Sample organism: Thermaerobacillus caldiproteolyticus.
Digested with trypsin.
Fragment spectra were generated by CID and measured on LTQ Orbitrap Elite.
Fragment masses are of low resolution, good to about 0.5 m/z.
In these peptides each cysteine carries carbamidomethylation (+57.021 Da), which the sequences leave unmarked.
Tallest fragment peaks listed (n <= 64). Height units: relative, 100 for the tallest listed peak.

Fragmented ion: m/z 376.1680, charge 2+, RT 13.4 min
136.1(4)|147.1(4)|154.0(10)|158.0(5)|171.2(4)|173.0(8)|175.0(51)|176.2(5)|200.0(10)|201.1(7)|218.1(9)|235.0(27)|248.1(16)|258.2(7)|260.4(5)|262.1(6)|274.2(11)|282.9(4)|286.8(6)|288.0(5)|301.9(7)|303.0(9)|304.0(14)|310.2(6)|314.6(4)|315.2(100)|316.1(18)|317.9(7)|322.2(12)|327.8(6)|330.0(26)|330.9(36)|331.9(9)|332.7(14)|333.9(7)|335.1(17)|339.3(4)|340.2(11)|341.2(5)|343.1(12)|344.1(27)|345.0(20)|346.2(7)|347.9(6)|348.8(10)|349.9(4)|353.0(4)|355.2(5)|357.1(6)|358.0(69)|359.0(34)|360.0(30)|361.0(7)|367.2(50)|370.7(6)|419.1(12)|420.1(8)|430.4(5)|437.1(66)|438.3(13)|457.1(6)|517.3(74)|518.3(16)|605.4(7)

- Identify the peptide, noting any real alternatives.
  SM(+15.99)SDPAK
Certainty: confident

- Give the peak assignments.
  y_1 (147.1), y_2 or b_2-NH3 (218.1), b_2 (235.0), y_3 (315.2), b_3 (322.2), y_6^2 (332.7), prec-H2O^2 (367.2), b_4-H2O (419.1), b_4 (437.1), b_4+i (438.3), y_5 (517.3), y_5+i (518.3), b_6 (605.4)

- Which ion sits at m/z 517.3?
  The ion y_5 gives the peak at m/z 517.3; it corresponds to the last 5 residues (SDPAK), charge 1+.

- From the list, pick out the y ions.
  y1, y3, y5 and y6.

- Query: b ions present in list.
  b2, b3, b4 and b6.